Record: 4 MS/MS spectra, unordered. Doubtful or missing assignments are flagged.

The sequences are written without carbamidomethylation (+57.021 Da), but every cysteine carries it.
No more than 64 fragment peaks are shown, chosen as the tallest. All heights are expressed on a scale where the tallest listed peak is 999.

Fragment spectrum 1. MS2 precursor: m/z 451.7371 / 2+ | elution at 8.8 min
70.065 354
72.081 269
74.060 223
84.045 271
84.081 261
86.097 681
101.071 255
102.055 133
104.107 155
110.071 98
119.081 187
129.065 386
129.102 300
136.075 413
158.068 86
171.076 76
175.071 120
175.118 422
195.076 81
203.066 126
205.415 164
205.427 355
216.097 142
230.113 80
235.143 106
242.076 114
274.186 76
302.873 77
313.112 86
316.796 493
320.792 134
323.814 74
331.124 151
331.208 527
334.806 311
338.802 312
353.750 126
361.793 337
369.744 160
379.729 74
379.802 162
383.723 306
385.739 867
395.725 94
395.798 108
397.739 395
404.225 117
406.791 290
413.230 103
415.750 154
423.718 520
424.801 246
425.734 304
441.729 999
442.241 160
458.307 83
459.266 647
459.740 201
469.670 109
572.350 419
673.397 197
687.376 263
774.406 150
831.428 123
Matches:
- AGSDLQGVR: 0.99
Mods: none
Share of listed intensity explained: 32%
Protein: Long-chain specific acyl-CoA dehydrogenase, mitochondrial (Acadl, P51174)
Residues the ladder does not order: none
Labelled peaks:
70.065 354 ?
72.081 269 immonium V
74.060 223 ?
84.045 271 immonium Q-NH3
84.081 261 ?
86.097 681 immonium L/I
101.071 255 a2
102.055 133 ?
104.107 155 ?
110.071 98 ?
119.081 187 ?
129.065 386 b2
129.102 300 ?
136.075 413 ?
158.068 86 ?
171.076 76 ?
175.071 120 ?
175.118 422 y1
195.076 81 ?
203.066 126 ?
205.415 164 ?
205.427 355 ?
216.097 142 b3
230.113 80 ?
235.143 106 ?
242.076 114 ?
274.186 76 y2
302.873 77 ?
313.112 86 b4-H2O
316.796 493 ?
320.792 134 ?
323.814 74 ?
331.124 151 b4
331.208 527 y3
334.806 311 ?
338.802 312 ?
353.750 126 ?
361.793 337 ?
369.744 160 ?
379.729 74 ?
379.802 162 ?
383.723 306 ?
385.739 867 ?
395.725 94 ?
395.798 108 ?
397.739 395 ?
404.225 117 ?
406.791 290 ?
413.230 103 ?
415.750 154 ?
423.718 520 ?
424.801 246 ?
425.734 304 ?
441.729 999 ?
442.241 160 y4-NH3
458.307 83 ?
459.266 647 y4
459.740 201 ?
469.670 109 ?
572.350 419 y5
673.397 197 ?
687.376 263 y6
774.406 150 y7
831.428 123 y8

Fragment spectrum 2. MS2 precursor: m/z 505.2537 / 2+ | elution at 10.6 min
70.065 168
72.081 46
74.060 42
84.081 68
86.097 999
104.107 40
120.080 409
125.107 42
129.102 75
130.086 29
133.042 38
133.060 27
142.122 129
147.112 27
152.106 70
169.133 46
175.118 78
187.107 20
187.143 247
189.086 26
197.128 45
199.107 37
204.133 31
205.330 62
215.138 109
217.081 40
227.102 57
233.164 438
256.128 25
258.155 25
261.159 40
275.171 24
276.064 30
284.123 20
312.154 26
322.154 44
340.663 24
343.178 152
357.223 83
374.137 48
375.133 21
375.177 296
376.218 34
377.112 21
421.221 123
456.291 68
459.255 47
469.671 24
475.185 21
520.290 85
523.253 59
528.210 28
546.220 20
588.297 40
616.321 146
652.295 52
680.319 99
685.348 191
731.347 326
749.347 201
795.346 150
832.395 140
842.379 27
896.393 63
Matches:
- FIPQ(deam)M(ox)TAGK: 0.99
Mods: deamidation on Q4 and oxidation on M5
Share of listed intensity explained: 58%
Protein: Long-chain specific acyl-CoA dehydrogenase, mitochondrial (Acadl, P51174)
Residues the ladder does not order: F1-I2
Labelled peaks:
70.065 168 immonium P
72.081 46 ?
74.060 42 immonium T
84.081 68 immonium K-NH3
86.097 999 immonium L/I
104.107 40 ?
120.080 409 immonium F
125.107 42 ?
129.102 75 y1-H2O
130.086 29 y1-NH3
133.042 38 ?
133.060 27 ?
142.122 129 ?
147.112 27 y1
152.106 70 ?
169.133 46 ?
175.118 78 ?
187.107 20 y2-NH3
187.143 247 ?
189.086 26 ?
197.128 45 ?
199.107 37 PQ(deam)-CO internal
204.133 31 y2
205.330 62 ?
215.138 109 ?
217.081 40 ?
227.102 57 PQ(deam) internal
233.164 438 a2
256.128 25 ?
258.155 25 ?
261.159 40 b2
275.171 24 y3
276.064 30 ?
284.123 20 ?
312.154 26 ?
322.154 44 ?
340.663 24 ?
343.178 152 y7-CH4SO++
357.223 83 ?
374.137 48 PQ(deam)M(ox) internal
375.133 21 ?
375.177 296 y7++
376.218 34 y4
377.112 21 ?
421.221 123 ?
456.291 68 ?
459.255 47 y5-CH4SO
469.671 24 ?
475.185 21 PQ(deam)M(ox)T internal
520.290 85 ?
523.253 59 y5
528.210 28 ?
546.220 20 PQ(deam)M(ox)TA internal
588.297 40 y6-CH4SO
616.321 146 ?
652.295 52 y6
680.319 99 ?
685.348 191 y7-CH4SO
731.347 326 ?
749.347 201 y7
795.346 150 ?
832.395 140 ?
842.379 27 ?
896.393 63 ?

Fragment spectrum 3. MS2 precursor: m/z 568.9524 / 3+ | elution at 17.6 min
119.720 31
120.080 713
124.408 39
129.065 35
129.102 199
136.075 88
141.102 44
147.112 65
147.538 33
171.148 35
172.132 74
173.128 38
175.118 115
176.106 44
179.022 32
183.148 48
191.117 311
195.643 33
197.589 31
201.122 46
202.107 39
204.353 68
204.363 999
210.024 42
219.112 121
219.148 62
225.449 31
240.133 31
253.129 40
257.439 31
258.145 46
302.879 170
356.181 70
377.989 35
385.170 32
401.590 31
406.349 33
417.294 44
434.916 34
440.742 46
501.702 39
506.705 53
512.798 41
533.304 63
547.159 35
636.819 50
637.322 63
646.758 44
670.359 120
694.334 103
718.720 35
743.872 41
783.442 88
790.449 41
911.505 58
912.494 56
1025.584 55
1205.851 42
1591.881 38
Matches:
- AFVDSCLQ(deam)LHETKR: 0.80
Labelled peaks:
119.720 31 ?
120.080 713 immonium F
124.408 39 ?
129.065 35 ?
129.102 199 ?
136.075 88 ?
141.102 44 ?
147.112 65 ?
147.538 33 ?
171.148 35 ?
172.132 74 ?
173.128 38 ?
175.118 115 y1
176.106 44 ?
179.022 32 ?
183.148 48 ?
191.117 311 a2
195.643 33 ?
197.589 31 ?
201.122 46 ?
202.107 39 ?
204.353 68 ?
204.363 999 ?
210.024 42 ?
219.112 121 b2
219.148 62 ?
225.449 31 ?
240.133 31 ?
253.129 40 ?
257.439 31 ?
258.145 46 ?
302.879 170 ?
356.181 70 ?
377.989 35 ?
385.170 32 ?
401.590 31 ?
406.349 33 ?
417.294 44 ?
434.916 34 ?
440.742 46 ?
501.702 39 ?
506.705 53 ?
512.798 41 ?
533.304 63 y4
547.159 35 ?
636.819 50 y10++
637.322 63 y10++ iso1
646.758 44 ?
670.359 120 y5
694.334 103 y11++
718.720 35 ?
743.872 41 y12++
783.442 88 y6
790.449 41 ?
911.505 58 ?
912.494 56 y7
1025.584 55 y8
1205.851 42 ?
1591.881 38 ?

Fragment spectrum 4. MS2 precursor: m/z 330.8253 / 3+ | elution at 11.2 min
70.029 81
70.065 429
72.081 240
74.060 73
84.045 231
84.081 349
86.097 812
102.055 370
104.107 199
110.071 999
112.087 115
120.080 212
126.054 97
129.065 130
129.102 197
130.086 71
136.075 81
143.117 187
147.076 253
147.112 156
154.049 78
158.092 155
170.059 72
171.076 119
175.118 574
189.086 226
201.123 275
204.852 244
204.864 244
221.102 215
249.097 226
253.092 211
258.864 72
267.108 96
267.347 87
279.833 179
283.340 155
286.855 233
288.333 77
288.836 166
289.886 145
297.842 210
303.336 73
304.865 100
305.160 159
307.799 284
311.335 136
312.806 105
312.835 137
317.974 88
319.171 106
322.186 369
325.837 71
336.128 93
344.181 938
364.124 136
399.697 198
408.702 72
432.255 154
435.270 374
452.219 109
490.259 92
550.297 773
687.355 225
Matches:
- SSEHDIFR: 0.99
Mods: none
Share of listed intensity explained: 53%
Protein: Long-chain specific acyl-CoA dehydrogenase, mitochondrial (Acadl, P51174)
Residues the ladder does not order: none
Labelled peaks:
70.029 81 ?
70.065 429 ?
72.081 240 ?
74.060 73 ?
84.045 231 immonium E-H2O
84.081 349 ?
86.097 812 immonium L/I
102.055 370 immonium E
104.107 199 ?
110.071 999 immonium H
112.087 115 immonium R-NH3
120.080 212 immonium F
126.054 97 ?
129.065 130 ?
129.102 197 ?
130.086 71 ?
136.075 81 ?
143.117 187 ?
147.076 253 a2
147.112 156 ?
154.049 78 ?
158.092 155 y1-NH3
170.059 72 ?
171.076 119 ?
175.118 574 y1
189.086 226 ?
201.123 275 ?
204.852 244 ?
204.864 244 ?
221.102 215 ?
249.097 226 EH-H2O internal
253.092 211 HD internal
258.864 72 ?
267.108 96 EH internal
267.347 87 ?
279.833 179 ?
283.340 155 ?
286.855 233 ?
288.333 77 ?
288.836 166 ?
289.886 145 ?
297.842 210 ?
303.336 73 ?
304.865 100 ?
305.160 159 y2-NH3
307.799 284 ?
311.335 136 ?
312.806 105 ?
312.835 137 ?
317.974 88 ?
319.171 106 ?
322.186 369 y2
325.837 71 ?
336.128 93 ?
344.181 938 y5++
364.124 136 ?
399.697 198 y6-H2O++
408.702 72 y6++
432.255 154 ?
435.270 374 y3
452.219 109 y7++
490.259 92 ?
550.297 773 y4
687.355 225 y5

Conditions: The specimen is from Mus musculus. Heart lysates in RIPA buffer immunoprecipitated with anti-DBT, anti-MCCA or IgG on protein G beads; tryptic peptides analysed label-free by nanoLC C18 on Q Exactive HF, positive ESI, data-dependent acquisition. Protease: trypsin. These are HCD spectra.